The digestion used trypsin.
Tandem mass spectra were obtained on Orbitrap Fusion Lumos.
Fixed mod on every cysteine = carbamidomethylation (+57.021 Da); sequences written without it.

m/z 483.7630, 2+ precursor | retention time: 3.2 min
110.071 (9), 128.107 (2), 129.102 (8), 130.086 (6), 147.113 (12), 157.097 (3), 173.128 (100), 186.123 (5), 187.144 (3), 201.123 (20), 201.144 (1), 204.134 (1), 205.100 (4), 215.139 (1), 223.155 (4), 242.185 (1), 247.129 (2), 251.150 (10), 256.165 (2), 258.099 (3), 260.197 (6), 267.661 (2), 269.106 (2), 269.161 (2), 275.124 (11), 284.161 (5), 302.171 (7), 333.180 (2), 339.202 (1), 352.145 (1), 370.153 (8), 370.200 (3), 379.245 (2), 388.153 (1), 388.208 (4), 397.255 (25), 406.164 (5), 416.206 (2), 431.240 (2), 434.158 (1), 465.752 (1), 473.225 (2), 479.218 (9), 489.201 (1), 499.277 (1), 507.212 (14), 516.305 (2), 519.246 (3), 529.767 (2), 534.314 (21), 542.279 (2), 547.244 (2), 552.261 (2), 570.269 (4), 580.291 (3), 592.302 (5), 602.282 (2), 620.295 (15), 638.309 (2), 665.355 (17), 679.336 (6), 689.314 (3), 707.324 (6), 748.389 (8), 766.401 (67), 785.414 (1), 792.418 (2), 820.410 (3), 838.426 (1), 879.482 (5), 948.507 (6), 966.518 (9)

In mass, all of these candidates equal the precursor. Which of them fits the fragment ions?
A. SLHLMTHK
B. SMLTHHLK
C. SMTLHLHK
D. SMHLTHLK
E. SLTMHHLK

The answer is E. Ion matches (b and y): 5 for A, 9 for B, 7 for C, 7 for D and 14 for E.

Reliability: very strong, 99%
Peak identities:
- 147.113: y1
- 260.197: y2
- 397.255: y3
- 534.314: y4
- 267.661: y4 2+
- 665.355: y5
- 333.180: y5 2+
- 766.401: y6
- 879.482: y7
- 201.123: b2
- 302.171: b3
- 570.269: b5
- 707.324: b6
- 820.410: b7
- 129.102: y1-H2O
- 130.086: y1-NH3
- 242.185: y2-H2O
- 379.245: y3-H2O
- 516.305: y4-H2O
- 748.389: y6-H2O
- 431.240: y7-H2O 2+
- 284.161: b3-H2O
- 552.261: b5-H2O
- 689.314: b6-H2O
- 173.128: a2
- 542.279: a5
- 679.336: a6
- 792.418: a7
- 966.518: prec
- 187.144: internal-LT-CO
- 215.139: internal-LT
- 223.155: internal-HL-CO
- 247.129: internal-HH-CO
- 251.150: internal-HL
- 269.106: internal-MH
- 275.124: internal-HH
- 352.145: internal-TMH-H2O
- 370.153: internal-TMH
- 388.208: internal-HHL
- 406.164: internal-MHH
- 507.212: internal-TMHH
- 519.246: internal-MHHL
- 110.071: imm(H)